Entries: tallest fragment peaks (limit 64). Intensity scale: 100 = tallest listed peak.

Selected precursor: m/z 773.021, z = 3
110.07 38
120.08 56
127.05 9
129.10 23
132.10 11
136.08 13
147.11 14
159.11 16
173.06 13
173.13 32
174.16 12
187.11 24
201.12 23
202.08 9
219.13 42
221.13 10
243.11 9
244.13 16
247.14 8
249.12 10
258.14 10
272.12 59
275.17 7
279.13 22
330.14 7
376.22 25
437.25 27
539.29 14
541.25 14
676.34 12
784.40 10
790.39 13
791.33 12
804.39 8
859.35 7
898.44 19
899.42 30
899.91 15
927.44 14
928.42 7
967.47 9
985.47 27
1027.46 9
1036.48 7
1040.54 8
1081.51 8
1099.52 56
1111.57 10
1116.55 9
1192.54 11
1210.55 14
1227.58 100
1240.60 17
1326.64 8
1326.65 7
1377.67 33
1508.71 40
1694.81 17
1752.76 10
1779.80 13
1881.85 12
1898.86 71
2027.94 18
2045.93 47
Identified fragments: 147.11: y1 +K; 275.17: y2 +Q; 376.22: y3 +T; 539.29: y4 +Y; 676.34: y5 +H; 790.39: y6 +N; 927.44: y7 +H; 1040.54: y8 +L; 1111.57: y9 +A; 1240.60: y10 +E; 1377.67: y11 +H; 1508.71: y12 +M; 804.39: y13++ +V; 1694.81: y14 +S; 129.10: y1-H2O; 258.14: y2-NH3; 791.33: b7-H2O; 187.11: a2; 110.07: imm H; 120.08: imm F; 136.08: imm Y
Assignment: DVFTC[Carbamidomethyl]SVMHEALHNHYTQK
P(correct): 98%
PTMs: carbamidomethylation on C5
Molecular formula: C100H149N29O31S2
Calculated mass: 2316.0416 Da
Share of listed intensity explained: 32%
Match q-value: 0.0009
Peptide ends: one end was not made by the enzyme
Residues the ladder does not order: D1-C5

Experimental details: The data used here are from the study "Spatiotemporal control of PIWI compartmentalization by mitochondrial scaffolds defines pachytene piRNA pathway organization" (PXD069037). Taxon: Mus musculus. The sample: material: testis; genotype: wild type; time: adult; extract: immunoprecipitate. Proteins were digested with trypsin. Tandem mass spectra were obtained on Q Exactive. Multiply charged fragments may be listed at their singly charged m/z, since the data were charge-deconvoluted.